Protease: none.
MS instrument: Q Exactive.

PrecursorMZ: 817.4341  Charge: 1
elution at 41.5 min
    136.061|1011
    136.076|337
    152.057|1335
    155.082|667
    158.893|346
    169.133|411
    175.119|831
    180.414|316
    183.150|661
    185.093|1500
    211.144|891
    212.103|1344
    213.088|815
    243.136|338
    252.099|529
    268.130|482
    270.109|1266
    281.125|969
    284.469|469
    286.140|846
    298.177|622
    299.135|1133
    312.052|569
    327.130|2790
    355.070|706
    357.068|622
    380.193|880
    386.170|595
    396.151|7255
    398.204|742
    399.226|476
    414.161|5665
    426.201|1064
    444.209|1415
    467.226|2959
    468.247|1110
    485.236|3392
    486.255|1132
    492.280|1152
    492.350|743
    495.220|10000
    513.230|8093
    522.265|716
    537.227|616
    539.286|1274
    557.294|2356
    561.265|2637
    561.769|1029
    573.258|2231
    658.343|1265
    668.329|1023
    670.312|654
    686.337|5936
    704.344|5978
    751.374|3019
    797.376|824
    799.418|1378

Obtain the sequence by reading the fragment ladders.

The precursor, m/z 817.4341 with charge state 1+, has neutral mass 816.427 Da.

Here is the b series, read from the N-terminus and starting from a proton (1.007):
b2 211.144: +210.137 = a gap consistent with L/I + P
b3 298.177: +87.033 = S
b4 399.226: +101.049 = T
b5 486.255: +87.029 = S
b6 557.294: +71.039 = A
b7 686.337: +129.043 = E
Step from the final b ion to the whole peptide (MH+ - H2O): 113.09 = L/I

That gives <gap 210.137>STSAEL; these steps do not settle the rest. Read L as L or I.

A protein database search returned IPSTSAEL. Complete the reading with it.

Gap 210.137 -> IP (210.137)
The whole peptide comes to 816.423 Da, against 816.427 measured.

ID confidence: 0.99
Peak labels: y7 at 704.344, b2 at 211.144, b3 at 298.177, b4 at 399.226, b5 at 486.255, b6 at 557.294, b7 at 686.337, y2-H2O at 243.136, b5-H2O at 468.247, b6-H2O at 539.286, b7-H2O at 668.329, a2 at 183.150, a7 at 658.343, precursor-H2O at 799.418, int PST-H2O at 268.130, int PST at 286.140, int PSTSA at 444.209